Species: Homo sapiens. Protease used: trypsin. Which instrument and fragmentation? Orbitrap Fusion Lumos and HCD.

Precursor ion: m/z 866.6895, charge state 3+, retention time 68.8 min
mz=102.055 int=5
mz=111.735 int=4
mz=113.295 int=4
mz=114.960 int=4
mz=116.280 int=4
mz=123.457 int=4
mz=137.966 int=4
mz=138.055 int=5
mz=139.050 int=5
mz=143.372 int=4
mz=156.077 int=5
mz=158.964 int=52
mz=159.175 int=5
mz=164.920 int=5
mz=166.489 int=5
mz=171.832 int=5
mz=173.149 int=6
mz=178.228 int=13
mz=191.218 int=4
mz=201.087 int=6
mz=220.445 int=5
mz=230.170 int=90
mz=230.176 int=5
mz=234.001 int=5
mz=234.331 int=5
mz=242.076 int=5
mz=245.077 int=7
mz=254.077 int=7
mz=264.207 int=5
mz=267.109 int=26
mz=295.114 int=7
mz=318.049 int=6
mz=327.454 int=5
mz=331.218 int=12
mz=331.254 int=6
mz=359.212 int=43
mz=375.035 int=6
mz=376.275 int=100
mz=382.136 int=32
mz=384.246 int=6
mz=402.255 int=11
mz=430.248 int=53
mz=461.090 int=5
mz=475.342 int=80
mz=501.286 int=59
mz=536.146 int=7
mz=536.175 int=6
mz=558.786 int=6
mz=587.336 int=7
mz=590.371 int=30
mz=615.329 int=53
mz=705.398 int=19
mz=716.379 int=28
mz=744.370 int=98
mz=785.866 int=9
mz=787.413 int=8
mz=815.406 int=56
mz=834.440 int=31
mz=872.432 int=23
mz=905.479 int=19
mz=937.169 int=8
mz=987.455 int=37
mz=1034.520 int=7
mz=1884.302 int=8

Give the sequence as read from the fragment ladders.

The 3+ precursor at m/z 866.6895 corresponds to a neutral mass of 2597.047 Da.

For the y series, read from the C-terminus and start from water plus a proton (19.018):
y1 376.275: +357.257 = K(+229.16)
y2 475.342: +99.067 = V
y3 590.371: +115.029 = D
y4 705.398: +115.027 = D
y5 834.440: +129.042 = E
y6 905.479: +71.039 = A
y7 1034.520: +129.041 = E
MH+ - last y ion: 1563.53 = a gap of unknown composition

b ladder (N-terminus first), start = proton (1.007):
b1 359.212: +358.205 = E with the terminal +229.16
b2 430.248: +71.036 = A
b3 501.286: +71.038 = A
b4 615.329: +114.043 = N
b5 744.370: +129.041 = E
b6 815.406: +71.036 = A
b7 872.432: +57.026 = G
b8 987.455: +115.023 = D

Across the two ladders, b 987.455 to the complement of y 1034.520: 577.09 = a gap of unknown composition

Result: [+229.1629]-EAANEAGD<gap 577.09>EAEDDVK[+229.1629], incomplete where a mass is shown.

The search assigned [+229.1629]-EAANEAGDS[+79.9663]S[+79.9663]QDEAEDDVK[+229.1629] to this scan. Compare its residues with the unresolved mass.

S[+79.9663]S[+79.9663]QD weighs 577.082, for the gap of 577.09.
Peptide mass: 2597.046 Da (calculated).

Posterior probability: 99%
Peak labels: imm. E = 102.06, internal EA = 201.09, cleaved tag = 230.17, internal DE = 245.08, a1 = 331.22, b1 = 359.21, y1 = 376.28, a2 = 402.26, b2 = 430.25, y2 = 475.34, b3 = 501.29, a4 = 587.34, y3 = 590.37, b4 = 615.33, y4 = 705.40, a5 = 716.38, b5 = 744.37, a6 = 787.41, b6 = 815.41, y5 = 834.44, b7 = 872.43, y6 = 905.48, b8 = 987.46, y7 = 1034.52